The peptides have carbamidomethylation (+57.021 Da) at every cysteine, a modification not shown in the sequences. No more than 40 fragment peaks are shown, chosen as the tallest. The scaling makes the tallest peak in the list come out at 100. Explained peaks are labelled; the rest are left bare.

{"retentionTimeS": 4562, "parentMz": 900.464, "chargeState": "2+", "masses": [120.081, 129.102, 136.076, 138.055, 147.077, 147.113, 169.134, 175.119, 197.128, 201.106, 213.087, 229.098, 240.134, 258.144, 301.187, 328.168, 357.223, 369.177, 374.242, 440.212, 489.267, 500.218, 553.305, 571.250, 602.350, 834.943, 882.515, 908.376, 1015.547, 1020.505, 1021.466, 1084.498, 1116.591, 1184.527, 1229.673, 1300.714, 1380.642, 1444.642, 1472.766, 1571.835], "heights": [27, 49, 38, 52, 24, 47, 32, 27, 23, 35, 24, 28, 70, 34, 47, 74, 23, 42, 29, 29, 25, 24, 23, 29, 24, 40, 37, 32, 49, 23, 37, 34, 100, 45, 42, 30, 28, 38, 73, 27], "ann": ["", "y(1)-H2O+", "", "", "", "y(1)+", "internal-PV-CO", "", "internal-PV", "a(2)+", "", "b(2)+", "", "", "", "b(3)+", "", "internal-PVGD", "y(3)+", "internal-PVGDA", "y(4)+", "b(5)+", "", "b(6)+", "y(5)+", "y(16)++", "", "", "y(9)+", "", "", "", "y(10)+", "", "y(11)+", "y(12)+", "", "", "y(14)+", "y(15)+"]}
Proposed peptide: MPVGDAITGN(deam)QILDQVK
Confidence: tentative
Alternatives: MPVGDAITGNQ(deam)ILDQVK [doubtful]
Positional isomers that this scan does not fully resolve.
Protein match: Vitellogenin domain-containing protein (apobb.1, A0A8C4GX89) | Observed mass: 1798.913 Da

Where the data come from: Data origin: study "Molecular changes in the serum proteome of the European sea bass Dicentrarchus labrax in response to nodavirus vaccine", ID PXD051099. Organism of origin: Dicentrarchus labrax. Experimental condition: material: blood serum. For digestion, trypsin was used. Instrument used: Orbitrap Exploris 480.